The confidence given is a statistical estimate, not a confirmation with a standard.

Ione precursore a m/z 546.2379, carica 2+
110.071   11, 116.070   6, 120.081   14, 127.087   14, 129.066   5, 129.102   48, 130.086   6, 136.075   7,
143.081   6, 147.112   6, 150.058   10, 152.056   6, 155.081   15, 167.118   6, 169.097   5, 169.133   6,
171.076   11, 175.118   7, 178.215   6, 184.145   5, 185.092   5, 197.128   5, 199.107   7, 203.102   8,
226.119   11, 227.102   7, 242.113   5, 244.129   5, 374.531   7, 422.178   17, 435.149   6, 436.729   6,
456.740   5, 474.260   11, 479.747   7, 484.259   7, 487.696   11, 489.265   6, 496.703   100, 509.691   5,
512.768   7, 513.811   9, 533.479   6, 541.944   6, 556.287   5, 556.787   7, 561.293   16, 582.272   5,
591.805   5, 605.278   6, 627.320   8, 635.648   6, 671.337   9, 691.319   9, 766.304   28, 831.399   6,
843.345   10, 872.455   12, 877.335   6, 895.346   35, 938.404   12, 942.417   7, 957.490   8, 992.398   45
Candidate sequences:
- VPESRDEEM	highly likely, 95%
Modifications: none
Mass error: +1.1 ppm
Matched intensity: 35%
Backbone bonds with an ion: 4 of 8
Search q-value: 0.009
Neutral mass: 1090.461 Da
Stretches of unproven order: S4-E8
Fragment assignments: 150.058 (y1), 169.133 (a2), 197.128 (b2), 487.696 (y8-H2O++), 496.703 (y8++), 766.304 (y6), 877.335 (y7-H2O), 895.346 (y7), 942.417 (b8), 992.398 (y8)

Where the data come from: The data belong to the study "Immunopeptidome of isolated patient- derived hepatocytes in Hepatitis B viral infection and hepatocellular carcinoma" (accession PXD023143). Species: Homo sapiens. No digest: the peptides were measured without adding a protease. Acquisition: HCD on Orbitrap Fusion Lumos.